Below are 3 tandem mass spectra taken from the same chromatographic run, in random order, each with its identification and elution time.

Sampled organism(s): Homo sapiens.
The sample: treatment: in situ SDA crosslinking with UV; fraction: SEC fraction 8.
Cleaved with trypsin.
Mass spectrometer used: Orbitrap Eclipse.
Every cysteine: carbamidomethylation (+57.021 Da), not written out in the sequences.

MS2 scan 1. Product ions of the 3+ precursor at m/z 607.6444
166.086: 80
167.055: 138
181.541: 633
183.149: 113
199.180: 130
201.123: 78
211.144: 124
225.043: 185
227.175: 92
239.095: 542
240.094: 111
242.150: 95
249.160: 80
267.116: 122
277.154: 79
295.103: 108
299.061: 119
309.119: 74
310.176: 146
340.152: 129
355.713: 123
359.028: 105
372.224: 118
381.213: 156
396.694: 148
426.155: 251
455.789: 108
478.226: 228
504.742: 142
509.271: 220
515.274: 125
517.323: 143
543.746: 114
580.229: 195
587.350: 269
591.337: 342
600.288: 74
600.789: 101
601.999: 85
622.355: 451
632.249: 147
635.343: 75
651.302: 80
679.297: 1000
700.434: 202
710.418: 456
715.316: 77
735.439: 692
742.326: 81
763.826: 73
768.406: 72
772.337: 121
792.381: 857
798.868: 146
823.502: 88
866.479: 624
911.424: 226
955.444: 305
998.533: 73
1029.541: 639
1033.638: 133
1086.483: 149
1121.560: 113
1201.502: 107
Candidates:
* CHGAPGVIYMLIQAYK (prob. 99%)
Peak labels: 199.180 internal LI-CO, 227.175 internal LI, 242.150 internal IQ, 249.160 internal IY-CO, 277.154 internal IY, 310.176 y2+, 340.152 b7++, 381.213 y3+, 396.694 b8++, 426.155 b4+, 478.226 b9++, 509.271 y4+, 515.274 y8++, 543.746 b10++, 580.229 b6+, 600.288 b11++, 600.789 b11++ isotope, 622.355 y5+, 651.302 a7+, 679.297 b7+, 735.439 y6+, 792.381 b8+, 866.479 y7+, 955.444 b9+, 1029.541 y8+, 1086.483 b10+
Elution time: 61.5 minutes

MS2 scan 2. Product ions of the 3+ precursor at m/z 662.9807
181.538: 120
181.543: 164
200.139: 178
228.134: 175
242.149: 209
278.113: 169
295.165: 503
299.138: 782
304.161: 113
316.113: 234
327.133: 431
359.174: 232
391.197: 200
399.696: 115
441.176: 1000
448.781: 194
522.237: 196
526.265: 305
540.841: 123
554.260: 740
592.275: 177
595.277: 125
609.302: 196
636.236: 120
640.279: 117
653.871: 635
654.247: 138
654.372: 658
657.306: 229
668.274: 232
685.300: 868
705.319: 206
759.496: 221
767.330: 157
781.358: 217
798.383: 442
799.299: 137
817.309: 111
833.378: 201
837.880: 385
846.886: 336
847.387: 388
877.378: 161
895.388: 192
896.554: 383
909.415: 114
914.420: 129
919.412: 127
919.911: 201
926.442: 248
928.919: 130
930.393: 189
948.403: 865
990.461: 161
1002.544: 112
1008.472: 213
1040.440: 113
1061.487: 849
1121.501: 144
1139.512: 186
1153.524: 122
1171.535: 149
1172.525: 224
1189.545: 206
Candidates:
* YYNLMIQLDQHEGSYL (prob. 99%)
Peak labels: 200.139 internal NL-CO, 228.134 internal NL, 242.149 internal IQ, 278.113 internal YN, 295.165 y2+, 299.138 a2+, 327.133 b2+, 359.174 internal NLM, 391.197 internal YNL, 441.176 b3+, 522.237 y9-H2O++, 526.265 a4+, 554.260 b4+, 595.277 y10++, 657.306 parent-NH3+++, 668.274 b5-NH3+, 685.300 b5+, 705.319 y6+, 781.358 b6-NH3+, 798.383 b6+, 833.378 y7+, 837.880 b14-H2O++, 846.886 b14++, 847.387 b14++ isotope, 909.415 b7-NH3+, 919.412 b15-H2O++, 919.911 b15-NH3++, 926.442 b7+, 930.393 y8-H2O+, 948.403 y8+, 1061.487 y9+, 1171.535 y10-H2O+, 1172.525 y10-NH3+, 1189.545 y10+
Elution time: 66.0 minutes

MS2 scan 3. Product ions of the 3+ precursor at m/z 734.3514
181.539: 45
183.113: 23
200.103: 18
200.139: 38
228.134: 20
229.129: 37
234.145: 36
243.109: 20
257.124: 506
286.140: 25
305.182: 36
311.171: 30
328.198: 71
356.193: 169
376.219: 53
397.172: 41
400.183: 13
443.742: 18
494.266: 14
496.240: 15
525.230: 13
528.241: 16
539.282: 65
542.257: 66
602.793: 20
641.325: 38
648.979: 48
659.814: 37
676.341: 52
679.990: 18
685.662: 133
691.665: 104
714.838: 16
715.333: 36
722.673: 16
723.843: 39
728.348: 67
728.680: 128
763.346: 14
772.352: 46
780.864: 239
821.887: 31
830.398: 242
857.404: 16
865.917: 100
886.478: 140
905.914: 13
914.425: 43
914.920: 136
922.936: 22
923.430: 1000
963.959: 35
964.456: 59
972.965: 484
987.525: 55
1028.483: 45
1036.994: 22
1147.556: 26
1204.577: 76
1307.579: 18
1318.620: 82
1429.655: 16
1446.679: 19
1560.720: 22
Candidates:
* GAQVN(+0.98)AVNQNGCTPLHYAASK (prob. 99%)
Peak labels: 200.103 internal AQ, 200.139 internal QV-CO, 228.134 internal QV, 229.129 a3+, 234.145 y2+, 243.109 internal NQ, 257.124 b3+, 286.140 internal VN(+0.98)A, 305.182 y3+, 328.198 a4+, 356.193 b4+, 376.219 y4+, 400.183 internal N(+0.98)AVN, 443.742 y8++, 494.266 y9++, 525.230 b6-NH3+, 539.282 y5+, 542.257 b6+, 602.793 y11++, 641.325 b7+, 648.979 y18+++, 659.814 y12++, 676.341 y6+, 691.665 y19+++, 714.838 y13-H2O++, 715.333 y13-NH3++, 723.843 y13++, 728.348 parent-H2O+++, 728.680 parent-NH3+++, 772.352 y14-NH3++, 780.864 y14++, 821.887 y15-NH3++, 830.398 y15++, 857.404 y16-NH3++, 865.917 y16++, 886.478 y8+, 914.425 y17-H2O++, 914.920 y17-NH3++, 923.430 y17++, 963.959 y18-H2O++, 964.456 y18-NH3++, 972.965 y18++, 987.525 y9+, 1028.483 y19-NH3++, 1036.994 y19++, 1147.556 y10+, 1204.577 y11+, 1318.620 y12+, 1429.655 y13-NH3+, 1446.679 y13+, 1560.720 y14+
Elution time: 21.0 minutes